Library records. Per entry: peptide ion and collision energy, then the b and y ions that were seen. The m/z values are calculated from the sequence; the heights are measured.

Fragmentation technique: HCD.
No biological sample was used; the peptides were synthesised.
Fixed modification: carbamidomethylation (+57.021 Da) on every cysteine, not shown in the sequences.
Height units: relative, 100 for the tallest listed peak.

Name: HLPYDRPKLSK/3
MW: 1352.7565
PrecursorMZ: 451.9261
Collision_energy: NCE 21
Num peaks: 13
147.113 3 y1
234.145 2 y2
251.150 44 b2
364.742 5 y6++
391.701 1 b6++
504.275 1 b8++
552.314 100 y9++
560.817 2 b9++
572.377 1 y5
604.333 4 b10++
608.856 14 y10++
626.293 2 b5
728.478 1 y6

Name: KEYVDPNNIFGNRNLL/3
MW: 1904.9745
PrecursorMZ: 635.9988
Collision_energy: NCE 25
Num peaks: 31
132.102 10 y1
245.186 5 y2
258.145 1 b2
343.701 1 y6++
366.682 1 b6++
417.235 16 y7++
421.208 1 b3
423.703 2 b7++
473.777 2 y8++
480.725 40 b8++
515.330 1 y4
520.277 9 b4
530.799 1 y9++
537.267 21 b9++
610.801 2 b10++
629.373 5 y5
635.304 22 b5
636.346 52 y11++
639.312 1 b11++
686.394 43 y6
693.860 1 y12++
732.356 2 b6
774.384 2 b13++
831.405 12 b14++
833.463 100 y7
846.399 12 b7
887.947 13 b15++
946.547 5 y8
960.442 43 b8
1060.590 2 y9
1073.526 11 b9

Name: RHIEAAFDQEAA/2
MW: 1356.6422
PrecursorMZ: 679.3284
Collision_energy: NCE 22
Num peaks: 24
161.092 6 y2
290.135 3 y3
294.167 2 b2
339.688 1 b6++
407.251 5 b3
413.222 1 b7++
418.193 3 y4
470.735 5 b8++
533.220 3 y5
534.765 18 b9++
536.294 6 b4
599.286 100 b10++
607.331 7 b5
634.805 75 b11++
678.368 12 b6
680.289 3 y6
751.326 1 y7
822.363 1 y8
825.437 11 b7
940.464 11 b8
951.405 1 y9
1064.490 1 y10
1068.522 7 b9
1197.565 5 b10

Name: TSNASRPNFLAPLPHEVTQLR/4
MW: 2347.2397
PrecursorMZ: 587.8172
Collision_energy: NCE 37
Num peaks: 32
175.119 15 y1
189.087 27 b2
288.203 5 y2
303.130 4 b3
397.228 2 y10+++
416.262 4 y3
441.743 60 y7++
488.236 2 b9++
490.270 100 y8++
517.309 16 y4
546.812 3 y9++
578.297 2 b16+++
580.296 2 b11++
595.338 14 y10++
616.378 38 y5
617.300 1 b6
630.857 10 y11++
659.034 4 y17+++
682.713 6 y18+++
687.399 2 y12++
720.727 4 y19+++
725.383 1 b20+++
745.420 73 y6
749.738 2 y20+++
828.396 4 b8
882.479 38 y7
944.531 5 y16++
979.532 96 y8
1092.616 9 y9
1159.585 1 b11
1189.669 19 y10
1260.706 4 y11